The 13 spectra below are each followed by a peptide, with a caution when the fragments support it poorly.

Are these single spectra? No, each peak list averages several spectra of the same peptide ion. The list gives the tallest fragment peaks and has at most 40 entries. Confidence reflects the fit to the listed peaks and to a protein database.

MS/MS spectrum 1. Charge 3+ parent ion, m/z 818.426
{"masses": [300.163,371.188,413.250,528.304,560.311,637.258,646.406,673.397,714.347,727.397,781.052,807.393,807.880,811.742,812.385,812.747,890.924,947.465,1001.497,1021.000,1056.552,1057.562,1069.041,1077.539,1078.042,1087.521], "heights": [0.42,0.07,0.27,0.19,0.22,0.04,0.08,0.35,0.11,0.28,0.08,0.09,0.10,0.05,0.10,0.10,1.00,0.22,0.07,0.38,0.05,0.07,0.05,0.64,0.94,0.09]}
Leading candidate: LWLFLPGC[+57.0215]HSSVSEIAQPAVNK (probable, 90%)
Cleavages seen: 8 of 21 | Order not shown by the fragments: L1-W2, P6-V12, S13-E14, A16-Q17, P18-K22
Marked peaks:
300.163,b2
413.250,b3
528.304,y5
560.311,b4
673.397,b5
727.397,y7
807.393,b14^2+
812.747,precursor-17^3+
890.924,y17^2+
947.465,y18^2+
1021.000,y19^2+
1056.552,y10
1069.041,y20-17^2+
1077.539,y20^2+
1078.042,y20^2+ M+1

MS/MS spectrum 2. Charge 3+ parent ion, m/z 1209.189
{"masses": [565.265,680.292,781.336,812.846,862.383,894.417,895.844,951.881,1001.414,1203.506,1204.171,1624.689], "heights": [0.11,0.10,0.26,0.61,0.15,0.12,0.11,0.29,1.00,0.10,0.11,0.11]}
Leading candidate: LPAETGQHDDTGYDEC[+57.0215]IVPC[+57.0215]DMNLITDQDFR (possible, 60%)
Marked peaks:
565.265,y4
680.292,y5
781.336,y6
812.846,y13^2+
862.383,y14^2+
894.417,y7
951.881,b17^2+
1001.414,b18^2+
1203.506,precursor-17^3+
1624.689,y13

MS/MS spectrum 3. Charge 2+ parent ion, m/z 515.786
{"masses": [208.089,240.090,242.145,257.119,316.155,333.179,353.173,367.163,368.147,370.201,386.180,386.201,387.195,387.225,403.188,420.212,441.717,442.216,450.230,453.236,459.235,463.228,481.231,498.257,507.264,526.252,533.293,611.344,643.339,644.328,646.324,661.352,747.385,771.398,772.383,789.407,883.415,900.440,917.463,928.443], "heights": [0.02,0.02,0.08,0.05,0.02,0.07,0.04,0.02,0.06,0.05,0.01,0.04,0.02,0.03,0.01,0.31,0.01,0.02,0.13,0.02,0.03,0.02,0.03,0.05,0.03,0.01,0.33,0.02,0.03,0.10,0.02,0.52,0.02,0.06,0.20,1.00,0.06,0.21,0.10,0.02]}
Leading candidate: LQQQISSAR (confident, 99%)
Cleavages seen: 6 of 8 | Order not shown by the fragments: S7-R9
Marked peaks:
242.145,b2
257.119,int QQ
316.155,y3-17
333.179,y3
353.173,b3-17
370.201,b3
386.201,y7-18^2+
403.188,y4-17
420.212,y4
450.230,y8-18^2+
459.235,y8^2+
481.231,b4-17
498.257,b4
507.264,precursor-17^2+
533.293,y5
611.344,b5
643.339,y6-18
644.328,y6-17
661.352,y6
771.398,y7-18
772.383,y7-17
789.407,y7
900.440,y8-17
917.463,y8

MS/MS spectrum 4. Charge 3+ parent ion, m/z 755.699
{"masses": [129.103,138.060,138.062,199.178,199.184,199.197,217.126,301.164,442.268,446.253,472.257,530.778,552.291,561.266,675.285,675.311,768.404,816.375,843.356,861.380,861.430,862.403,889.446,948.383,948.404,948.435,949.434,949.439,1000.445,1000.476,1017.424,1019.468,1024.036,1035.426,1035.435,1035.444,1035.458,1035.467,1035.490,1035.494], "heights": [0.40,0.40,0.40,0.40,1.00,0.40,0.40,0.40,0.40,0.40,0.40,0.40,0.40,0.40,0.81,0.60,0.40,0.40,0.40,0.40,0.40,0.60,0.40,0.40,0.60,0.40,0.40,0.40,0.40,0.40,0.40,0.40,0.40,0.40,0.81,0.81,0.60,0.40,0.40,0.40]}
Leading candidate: LLDNDKTIM[+15.9949]AVSSWNDNGQK (probable, 90%)
Cleavages seen: 7 of 19 | Order not shown by the fragments: L1-M9, A10-V11, N17-K20
Marked peaks:
129.103,y1-18
199.178,a2
446.253,y4
530.778,b9^2+
561.266,y5
675.311,y6
843.356,y7-18
861.380,y7
948.404,y8
1017.424,y9-18
1035.444,y9

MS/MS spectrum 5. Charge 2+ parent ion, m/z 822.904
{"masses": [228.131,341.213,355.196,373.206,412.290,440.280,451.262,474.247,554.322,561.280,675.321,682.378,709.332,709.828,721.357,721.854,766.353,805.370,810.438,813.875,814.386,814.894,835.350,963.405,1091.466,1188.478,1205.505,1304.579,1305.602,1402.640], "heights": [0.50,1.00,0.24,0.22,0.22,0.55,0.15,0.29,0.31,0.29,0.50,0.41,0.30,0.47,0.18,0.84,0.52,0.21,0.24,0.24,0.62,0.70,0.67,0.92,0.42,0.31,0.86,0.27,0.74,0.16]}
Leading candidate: LNIVNQQC[+57.0215]NSTEPK (confident, 99%)
Cleavages seen: 11 of 13 | Order not shown by the fragments: E12-K14
Marked peaks:
228.131,b2
341.213,b3
355.196,y3-18
373.206,y3
412.290,a4
440.280,b4
474.247,y4
554.322,b5
561.280,y5
675.321,y6
682.378,b6
709.332,y12^2+
709.828,y12^2+ M+1
766.353,y13^2+
810.438,b7
814.386,precursor-17^2+
814.894,precursor-17^2+ M+1
835.350,y7
963.405,y8
1091.466,y9
1188.478,y10-17
1205.505,y10
1304.579,y11

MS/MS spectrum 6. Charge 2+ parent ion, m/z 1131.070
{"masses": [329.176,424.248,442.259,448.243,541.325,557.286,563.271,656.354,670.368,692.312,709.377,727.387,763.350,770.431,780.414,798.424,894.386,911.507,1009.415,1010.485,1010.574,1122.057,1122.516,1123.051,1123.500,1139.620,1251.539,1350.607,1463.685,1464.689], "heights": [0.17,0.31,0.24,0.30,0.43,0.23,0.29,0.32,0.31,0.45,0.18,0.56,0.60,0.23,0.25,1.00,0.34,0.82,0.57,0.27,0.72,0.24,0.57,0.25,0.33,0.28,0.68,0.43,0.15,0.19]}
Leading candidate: LQSLVDAALVELDMAEDATTR (confident, 99%)
Cleavages seen: 16 of 20 | Order not shown by the fragments: L1-Q2, A18-R21
Marked peaks:
329.176,b3
424.248,b4-18
442.259,b4
448.243,y4
541.325,b5
563.271,y5
656.354,b6
692.312,y6
709.377,b7-18
727.387,b7
763.350,y7
770.431,a8
780.414,b8-18
798.424,b8
894.386,y8
911.507,b9
1009.415,y9
1010.485,y19^2+
1010.574,b10
1122.057,precursor-18^2+
1139.620,b11
1251.539,y11
1350.607,y12
1463.685,y13
1464.689,y13 M+1

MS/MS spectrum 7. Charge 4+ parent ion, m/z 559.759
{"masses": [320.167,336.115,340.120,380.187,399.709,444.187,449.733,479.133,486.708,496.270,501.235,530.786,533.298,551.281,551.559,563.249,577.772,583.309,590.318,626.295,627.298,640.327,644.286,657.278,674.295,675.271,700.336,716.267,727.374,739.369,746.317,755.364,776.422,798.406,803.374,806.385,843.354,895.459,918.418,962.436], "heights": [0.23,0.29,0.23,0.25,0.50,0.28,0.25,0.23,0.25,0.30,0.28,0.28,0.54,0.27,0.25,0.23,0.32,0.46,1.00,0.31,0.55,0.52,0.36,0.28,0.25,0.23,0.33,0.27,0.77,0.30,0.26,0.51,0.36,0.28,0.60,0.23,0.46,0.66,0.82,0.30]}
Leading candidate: NSQNEQHFPGSDPAHGSATVR (probable, 90%)
Cleavages seen: 7 of 20 | Order not shown by the fragments: N1-F8, G10-D12, S17-R21
Marked peaks:
399.709,y8^2+
533.298,y5
577.772,y12^2+
590.318,y6
626.295,y13^2+
727.374,y7
746.317,b14-18^2+
798.406,y8
843.354,b16-18^2+
895.459,y9

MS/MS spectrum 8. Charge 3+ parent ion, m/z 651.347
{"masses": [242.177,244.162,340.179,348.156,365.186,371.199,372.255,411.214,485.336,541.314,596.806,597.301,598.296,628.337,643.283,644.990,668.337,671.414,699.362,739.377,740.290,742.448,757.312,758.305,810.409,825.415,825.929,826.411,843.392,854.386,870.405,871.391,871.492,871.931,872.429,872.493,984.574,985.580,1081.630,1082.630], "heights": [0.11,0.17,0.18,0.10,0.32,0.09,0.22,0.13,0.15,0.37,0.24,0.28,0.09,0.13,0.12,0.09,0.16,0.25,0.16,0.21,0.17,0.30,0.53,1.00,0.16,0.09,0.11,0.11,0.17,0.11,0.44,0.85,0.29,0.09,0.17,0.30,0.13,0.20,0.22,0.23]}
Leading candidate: NHIN[+0.9840]YDIPLEAWIKPK (likely, 70%) or N[+0.9840]HINYDIPLEAWIKPK (unlikely, 25%)
These differ only in where the modification sits.
Marked peaks, taking the likeliest candidate:
244.162,y2
340.179,int PLE
348.156,b3-17
365.186,b3
371.199,int AWI
372.255,y3
411.214,int PLEA
485.336,y4
541.314,y9^2+
597.301,int PLEAW
598.296,int PLEAW M+1
643.283,b5
671.414,y5
740.290,b6-18
742.448,y6
758.305,b6
843.392,a7
871.391,b7
871.492,y7
872.493,y7 M+1
984.574,y8
1081.630,y9
1082.630,y9 M+1

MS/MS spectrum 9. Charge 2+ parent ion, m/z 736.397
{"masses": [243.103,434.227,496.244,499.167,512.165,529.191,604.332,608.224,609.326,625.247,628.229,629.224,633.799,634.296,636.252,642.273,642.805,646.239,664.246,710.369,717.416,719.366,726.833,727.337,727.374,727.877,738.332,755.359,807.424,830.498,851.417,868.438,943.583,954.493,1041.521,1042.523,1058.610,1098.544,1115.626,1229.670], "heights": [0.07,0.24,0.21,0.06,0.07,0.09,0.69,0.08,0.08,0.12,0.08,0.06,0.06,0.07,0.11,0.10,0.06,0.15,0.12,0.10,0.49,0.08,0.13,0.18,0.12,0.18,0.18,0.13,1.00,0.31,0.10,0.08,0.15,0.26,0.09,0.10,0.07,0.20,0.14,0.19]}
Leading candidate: NQNGDLLIGITASR (confident, 99%)
Cleavages seen: 8 of 13 | Order not shown by the fragments: N1-Q2, G9-I10, T11-R14
Marked peaks:
243.103,b2
434.227,y4
512.165,b5-17
529.191,b5
604.332,y6
625.247,b6-17
642.273,b6
717.416,y7
727.374,precursor-18^2+
727.877,precursor-17^2+
738.332,b7-17
755.359,b7
830.498,y8
851.417,b8-17
868.438,b8
943.583,y9
1058.610,y10
1115.626,y11
1229.670,y12

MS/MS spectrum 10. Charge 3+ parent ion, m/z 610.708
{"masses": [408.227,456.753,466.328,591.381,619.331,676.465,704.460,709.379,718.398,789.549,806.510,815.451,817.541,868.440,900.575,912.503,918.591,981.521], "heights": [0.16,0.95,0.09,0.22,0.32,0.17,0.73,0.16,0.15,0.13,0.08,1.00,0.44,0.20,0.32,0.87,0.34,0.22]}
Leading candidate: LPLIGPLLTPPVSAASVGK (probable, 90%)
Cleavages seen: 7 of 18 | Order not shown by the fragments: L1-P6, S13-K19
Marked peaks:
408.227,y9^2+
456.753,y10^2+
591.381,b6
619.331,y7
676.465,a7
704.460,b7
718.398,y8
789.549,a8
815.451,y9
817.541,b8
900.575,b9-18
912.503,y10
918.591,b9

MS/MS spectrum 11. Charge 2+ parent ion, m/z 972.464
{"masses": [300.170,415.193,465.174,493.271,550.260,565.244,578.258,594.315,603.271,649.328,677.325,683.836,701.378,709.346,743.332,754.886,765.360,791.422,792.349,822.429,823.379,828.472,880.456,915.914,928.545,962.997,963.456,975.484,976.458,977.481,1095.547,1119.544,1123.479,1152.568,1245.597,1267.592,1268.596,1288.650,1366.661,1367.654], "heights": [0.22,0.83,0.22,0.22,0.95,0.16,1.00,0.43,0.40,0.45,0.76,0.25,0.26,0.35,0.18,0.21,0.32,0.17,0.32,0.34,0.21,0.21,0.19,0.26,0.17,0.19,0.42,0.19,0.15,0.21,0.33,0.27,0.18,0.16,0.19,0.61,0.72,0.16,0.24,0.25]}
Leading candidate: LWDYVN[+0.9840]GC[+57.0215]LLDTFQAK (confident, 99%)
Cleavages seen: 11 of 15 | Order not shown by the fragments: C8-L9, F13-K16
Marked peaks:
300.170,b2
415.193,b3
465.174,int WDY
493.271,y4
550.260,a4
578.258,b4
594.315,y5
649.328,a5
677.325,b5
683.836,y12^2+
709.346,y6
765.360,y13^2+
792.349,b6
822.429,y7
915.914,y15^2+
963.456,precursor-18^2+
1095.547,y9
1152.568,y10
1267.592,y11
1268.596,y11 M+1
1366.661,y12
1367.654,y12 M+1

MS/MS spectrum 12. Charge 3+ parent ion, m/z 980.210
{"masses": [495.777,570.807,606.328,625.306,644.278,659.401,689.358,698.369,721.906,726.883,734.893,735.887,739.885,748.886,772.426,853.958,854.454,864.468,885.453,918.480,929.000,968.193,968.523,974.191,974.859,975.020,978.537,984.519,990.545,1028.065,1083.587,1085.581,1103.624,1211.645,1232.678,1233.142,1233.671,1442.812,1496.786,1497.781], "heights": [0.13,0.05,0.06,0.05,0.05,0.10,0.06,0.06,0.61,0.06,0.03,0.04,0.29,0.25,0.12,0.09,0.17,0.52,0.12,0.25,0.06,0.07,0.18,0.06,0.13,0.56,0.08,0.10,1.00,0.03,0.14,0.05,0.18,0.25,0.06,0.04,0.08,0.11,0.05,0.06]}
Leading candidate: LKPMGQMVVVGAPSTPLELPAYAIITGGK (probable, 90%)
Cleavages seen: 11 of 28 | Order not shown by the fragments: L1-V8, P13-S14, P16-L17, P20-Y22, A23-K29
Marked peaks:
495.777,y10^2+
570.807,b11^2+
606.328,b12^2+
625.306,int PSTPLE
644.278,int PMGQMV
659.401,y7
689.358,b14-18^2+
698.369,b14^2+
721.906,y14^2+
739.885,b15-18^2+
748.886,b15^2+
772.426,y15^2+
853.958,b17^2+
854.454,b17^2+ M+1
864.468,y17^2+
885.453,b8
918.480,b18^2+
974.191,precursor-18^3+
975.020,b19^2+
984.519,b9
990.545,y10
1083.587,b10
1103.624,y11
1211.645,b12
1232.678,y12
1233.671,y12 M+1
1442.812,y14
1496.786,b15
1497.781,b15 M+1

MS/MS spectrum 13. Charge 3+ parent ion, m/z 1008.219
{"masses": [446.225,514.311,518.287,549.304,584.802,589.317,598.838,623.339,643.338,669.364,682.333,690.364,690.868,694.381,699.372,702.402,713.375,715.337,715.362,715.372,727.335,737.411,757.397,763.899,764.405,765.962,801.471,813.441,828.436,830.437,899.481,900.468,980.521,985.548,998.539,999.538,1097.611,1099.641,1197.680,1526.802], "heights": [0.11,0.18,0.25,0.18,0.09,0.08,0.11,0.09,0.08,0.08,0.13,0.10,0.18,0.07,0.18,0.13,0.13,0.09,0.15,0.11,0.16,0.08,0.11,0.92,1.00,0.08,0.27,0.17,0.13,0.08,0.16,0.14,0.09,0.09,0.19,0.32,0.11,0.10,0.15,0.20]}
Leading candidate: LVDGTSLAAAVVVNSVPQGTDQVVLAGNISK (probable, 90%)
Cleavages seen: 12 of 30 | Order not shown by the fragments: L1-A8, V13-S15, Q18-V23, G27-K31
Marked peaks:
518.287,y5
589.317,y6
702.402,y7
715.372,y14^2+
757.397,b8
763.899,y15^2+
764.405,y15^2+ M+1
801.471,y8
813.441,y16^2+
828.436,b9
899.481,b10
980.521,b11-18
998.539,b11
1097.611,b12
1526.802,y15

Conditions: The sample derives from Zea mays. MS/MS fragmentation: CID.